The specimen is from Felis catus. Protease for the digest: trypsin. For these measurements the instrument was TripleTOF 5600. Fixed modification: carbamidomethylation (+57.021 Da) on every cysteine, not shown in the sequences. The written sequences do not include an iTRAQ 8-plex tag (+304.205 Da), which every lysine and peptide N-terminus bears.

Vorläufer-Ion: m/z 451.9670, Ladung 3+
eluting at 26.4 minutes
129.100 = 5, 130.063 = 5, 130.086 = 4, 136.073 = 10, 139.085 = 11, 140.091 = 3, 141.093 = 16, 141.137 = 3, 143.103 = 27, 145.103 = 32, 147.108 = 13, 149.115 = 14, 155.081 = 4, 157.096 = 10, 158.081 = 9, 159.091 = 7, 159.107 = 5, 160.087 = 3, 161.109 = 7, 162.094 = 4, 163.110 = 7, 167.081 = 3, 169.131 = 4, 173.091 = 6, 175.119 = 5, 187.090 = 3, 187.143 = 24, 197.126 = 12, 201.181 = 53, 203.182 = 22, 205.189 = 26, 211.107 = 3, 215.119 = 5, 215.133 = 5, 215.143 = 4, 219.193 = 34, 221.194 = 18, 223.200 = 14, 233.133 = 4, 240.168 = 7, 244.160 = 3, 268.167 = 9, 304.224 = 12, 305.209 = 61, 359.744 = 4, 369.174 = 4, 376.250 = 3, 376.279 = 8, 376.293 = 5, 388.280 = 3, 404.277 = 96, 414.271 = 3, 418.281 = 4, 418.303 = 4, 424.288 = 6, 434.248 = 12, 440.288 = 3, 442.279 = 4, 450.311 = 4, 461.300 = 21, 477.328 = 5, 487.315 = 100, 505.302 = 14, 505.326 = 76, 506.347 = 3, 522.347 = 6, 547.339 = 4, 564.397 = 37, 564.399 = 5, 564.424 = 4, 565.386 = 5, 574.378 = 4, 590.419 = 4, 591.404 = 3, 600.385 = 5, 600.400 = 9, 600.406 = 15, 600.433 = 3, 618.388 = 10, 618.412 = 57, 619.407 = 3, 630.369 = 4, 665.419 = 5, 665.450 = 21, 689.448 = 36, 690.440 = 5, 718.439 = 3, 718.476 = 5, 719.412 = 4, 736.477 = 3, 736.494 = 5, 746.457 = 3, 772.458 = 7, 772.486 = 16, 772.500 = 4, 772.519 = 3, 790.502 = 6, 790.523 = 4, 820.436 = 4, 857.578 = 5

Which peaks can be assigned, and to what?
564.399 y2, 665.450 y3, 736.494 y4, 404.277 b1, 505.326 b2, 618.412 b3, 689.448 b4, 790.502 b5, 718.476 y4-H2O, 359.744 y4-H2O++, 487.315 b2-H2O, 600.400 b3-H2O, 772.486 b5-H2O, 376.293 a1, 477.328 a2, 590.419 a3

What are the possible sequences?
VTLATLK
Match confidence: 0.98

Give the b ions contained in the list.
b1, b2, b3, b4 and b5.

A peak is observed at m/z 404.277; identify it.
The signal at m/z 404.277 is annotated b1: the first residue (V), charge 1+.